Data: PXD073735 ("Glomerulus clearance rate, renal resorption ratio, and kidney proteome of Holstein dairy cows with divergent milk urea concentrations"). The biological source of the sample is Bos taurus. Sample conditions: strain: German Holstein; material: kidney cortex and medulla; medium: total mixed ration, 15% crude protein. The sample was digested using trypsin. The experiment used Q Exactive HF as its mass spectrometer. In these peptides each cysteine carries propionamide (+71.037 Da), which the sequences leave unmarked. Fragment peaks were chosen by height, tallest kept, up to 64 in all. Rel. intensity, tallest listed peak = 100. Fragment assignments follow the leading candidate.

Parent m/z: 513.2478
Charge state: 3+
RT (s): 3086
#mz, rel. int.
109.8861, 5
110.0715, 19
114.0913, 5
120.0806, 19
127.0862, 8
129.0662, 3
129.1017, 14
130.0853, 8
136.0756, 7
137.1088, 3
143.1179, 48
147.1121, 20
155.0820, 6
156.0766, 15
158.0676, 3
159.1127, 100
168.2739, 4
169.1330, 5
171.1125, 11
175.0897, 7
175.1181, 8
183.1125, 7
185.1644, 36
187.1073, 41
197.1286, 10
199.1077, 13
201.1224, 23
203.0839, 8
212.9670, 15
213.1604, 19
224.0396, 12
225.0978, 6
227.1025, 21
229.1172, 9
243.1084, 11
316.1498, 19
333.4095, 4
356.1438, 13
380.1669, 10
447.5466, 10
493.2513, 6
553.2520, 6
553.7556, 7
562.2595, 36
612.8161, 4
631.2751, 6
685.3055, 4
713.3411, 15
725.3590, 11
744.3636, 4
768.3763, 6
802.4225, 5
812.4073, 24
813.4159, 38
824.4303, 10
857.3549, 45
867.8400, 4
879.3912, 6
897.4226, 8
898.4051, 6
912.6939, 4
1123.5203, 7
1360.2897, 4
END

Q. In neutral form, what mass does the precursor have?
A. From (m/z − 1.00728) × 3 we get 1536.722 Da.

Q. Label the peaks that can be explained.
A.
110.0715,Imm-H
120.0806,Imm-F
156.0766,y1
159.1127,a2
187.1073,b2
225.0978,y2-H2O
243.1084,y2
316.1498,b3
356.1438,int(PEE)
380.1669,y3
493.2513,y4
553.2520,y9-H2O²⁺
553.7556,y9-H2O²⁺+i
562.2595,y9²⁺
631.2751,int(PEEFQ)
768.3763,y6
897.4226,y7
1123.5203,y9

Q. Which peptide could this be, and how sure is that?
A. SVEVPEEFQIHSH
Certainty: 99%

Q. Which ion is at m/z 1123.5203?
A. The peak at m/z 1123.5203 is assigned to y9, which represents the last 9 residues (PEEFQIHSH), charge 1+.

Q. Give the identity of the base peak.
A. What appears at m/z 159.1127 is a2, namely the first 2 residues (SV), charge 1+, minus CO.

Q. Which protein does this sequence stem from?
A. 2-oxoadipate dehydrogenase complex component E1 (DHTKD1, A0A3Q1M6S6), residues 539 to 551.